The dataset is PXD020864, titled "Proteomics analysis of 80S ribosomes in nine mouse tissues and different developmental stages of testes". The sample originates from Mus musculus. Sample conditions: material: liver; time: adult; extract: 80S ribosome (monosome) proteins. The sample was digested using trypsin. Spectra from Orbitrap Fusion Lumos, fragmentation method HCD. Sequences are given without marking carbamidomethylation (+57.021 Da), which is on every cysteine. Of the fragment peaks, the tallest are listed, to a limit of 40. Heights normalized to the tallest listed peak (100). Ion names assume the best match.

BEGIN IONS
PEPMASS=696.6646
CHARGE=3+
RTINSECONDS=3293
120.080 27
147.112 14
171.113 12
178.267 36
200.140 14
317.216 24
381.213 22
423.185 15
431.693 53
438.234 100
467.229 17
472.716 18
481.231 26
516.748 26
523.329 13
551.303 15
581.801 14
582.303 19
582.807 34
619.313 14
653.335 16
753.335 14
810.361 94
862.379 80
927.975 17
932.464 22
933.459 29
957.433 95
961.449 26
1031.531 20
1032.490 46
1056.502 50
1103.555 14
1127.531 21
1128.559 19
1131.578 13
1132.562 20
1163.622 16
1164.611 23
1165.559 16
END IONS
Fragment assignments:
| m/z | ion |
|---|---|
| 120.08 | Imm-F |
| 147.11 | y1 |
| 171.11 | internal VA |
| 423.19 | b7-17^2+ |
| 431.69 | b7^2+ |
| 472.72 | b8-17^2+ |
| 481.23 | b8^2+ |
| 516.75 | b9^2+ |
| 753.34 | y6 |
| 810.36 | y7 |
| 862.38 | b7 |
| 933.46 | a8 |
| 957.43 | y8 |
| 961.45 | b8 |
| 1032.49 | b9 |
| 1056.50 | y9 |
| 1127.53 | y10 |
Peptide: QNRYDGQVAVFGSDFQEK - probable, 90%
Mods: none; Elemental formula: C91H134N26O31; Intensity explained: 56%; Backbone bonds with an ion: 7 of 17; Taxon: Mus musculus; Order not shown by the fragments: Q1-Q7, S13-E17